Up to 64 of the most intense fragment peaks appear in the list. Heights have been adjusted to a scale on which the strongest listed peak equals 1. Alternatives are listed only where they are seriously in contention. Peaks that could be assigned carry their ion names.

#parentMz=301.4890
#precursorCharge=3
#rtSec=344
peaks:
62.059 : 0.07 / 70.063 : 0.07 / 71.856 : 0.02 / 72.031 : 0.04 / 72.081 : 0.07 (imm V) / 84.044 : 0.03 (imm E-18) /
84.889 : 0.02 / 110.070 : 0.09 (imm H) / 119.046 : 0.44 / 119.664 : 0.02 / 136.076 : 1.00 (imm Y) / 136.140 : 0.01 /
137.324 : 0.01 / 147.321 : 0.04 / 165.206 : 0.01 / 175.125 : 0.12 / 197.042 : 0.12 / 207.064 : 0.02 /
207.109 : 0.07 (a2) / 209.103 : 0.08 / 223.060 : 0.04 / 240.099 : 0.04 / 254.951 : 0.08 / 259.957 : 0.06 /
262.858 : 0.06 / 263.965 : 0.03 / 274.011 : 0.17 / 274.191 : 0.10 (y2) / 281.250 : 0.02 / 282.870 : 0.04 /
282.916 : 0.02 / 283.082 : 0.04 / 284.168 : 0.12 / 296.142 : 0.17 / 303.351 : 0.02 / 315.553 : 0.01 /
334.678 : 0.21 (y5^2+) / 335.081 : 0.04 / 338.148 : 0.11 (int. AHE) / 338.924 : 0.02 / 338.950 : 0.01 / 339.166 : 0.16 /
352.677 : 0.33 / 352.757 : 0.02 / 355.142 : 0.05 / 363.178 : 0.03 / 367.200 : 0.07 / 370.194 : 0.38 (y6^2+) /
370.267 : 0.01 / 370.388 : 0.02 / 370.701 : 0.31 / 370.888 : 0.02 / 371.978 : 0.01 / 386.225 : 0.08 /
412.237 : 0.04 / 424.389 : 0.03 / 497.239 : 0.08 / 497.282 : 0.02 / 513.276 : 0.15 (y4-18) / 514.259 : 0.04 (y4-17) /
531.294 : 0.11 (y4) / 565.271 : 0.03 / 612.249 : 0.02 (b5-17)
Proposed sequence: YAHEQVR
Confidence in the match: 0.90
Close rivals: none close
PTMs: none; Monoisotopic mass: 901.4406 Da; Cleavages seen: 4 of 6; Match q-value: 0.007; From protein: Cytochrome B (norB, I3R6L7); Taxon: Haloferax mediterranei; Measured neutral mass: 901.445 Da

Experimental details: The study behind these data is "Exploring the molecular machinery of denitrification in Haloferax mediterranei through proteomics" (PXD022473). The sample comes from Haloferax mediterranei ATCC 33500. Recorded for this sample: strain: R-4 (ATCC 33500); material: membrane fraction (detergent micelles); genotype: wild type; treatment: anaerobic with 50 mM nitrate (denitrifying); time: 6 days anaerobic incubation; medium: 20% salt water with 0.5% yeast extract; extract: Triton X-100 solubilised membrane proteins; method: reversed-phase peptide LC, positive ESI QTOF, Auto MS/MS. Digestion: trypsin. Precursor fragmentation: CID.